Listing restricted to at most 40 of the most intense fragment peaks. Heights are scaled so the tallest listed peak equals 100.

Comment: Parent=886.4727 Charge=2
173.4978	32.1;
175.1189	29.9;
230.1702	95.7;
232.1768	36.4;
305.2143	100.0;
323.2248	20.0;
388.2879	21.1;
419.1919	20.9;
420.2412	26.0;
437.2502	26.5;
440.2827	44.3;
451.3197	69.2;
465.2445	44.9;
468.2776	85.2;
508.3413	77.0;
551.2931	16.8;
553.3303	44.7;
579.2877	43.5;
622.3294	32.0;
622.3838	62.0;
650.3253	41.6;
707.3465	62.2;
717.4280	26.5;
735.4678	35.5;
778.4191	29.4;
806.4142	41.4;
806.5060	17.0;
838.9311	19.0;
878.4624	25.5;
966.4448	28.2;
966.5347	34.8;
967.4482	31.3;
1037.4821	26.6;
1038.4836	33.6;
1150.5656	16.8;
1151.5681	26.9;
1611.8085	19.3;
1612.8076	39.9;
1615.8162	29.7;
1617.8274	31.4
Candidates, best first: {"(tmtpro)-C(cam)NAGVC(cam)ALNGK(tmtpro)": "firm"}
Monoisotopic mass: 1770.9366 Da
Precursor mass error: -3.2 ppm
Bonds covered: 10 of 10
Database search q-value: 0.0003
Measured neutral mass: 1770.931 Da
Stretches of unproven order: none
Matched peaks:
* 305.2143 = cleaved tag
* 437.2502 = a1
* 451.3197 = y1
* 465.2445 = b1
* 508.3413 = y2
* 551.2931 = a2
* 579.2877 = b2
* 622.3294 = a3
* 622.3838 = y3
* 650.3253 = b3
* 707.3465 = b4
* 735.4678 = y4
* 778.4191 = a5
* 806.4142 = b5
* 806.5060 = y5
* 966.4448 = b6
* 966.5347 = y6
* 967.4482 = b6 iso1
* 1037.4821 = b7
* 1038.4836 = b7 iso1
* 1150.5656 = b8

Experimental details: Organism: Rattus norvegicus. Peptides were generated by digestion with trypsin. Measured on Orbitrap Fusion (HCD).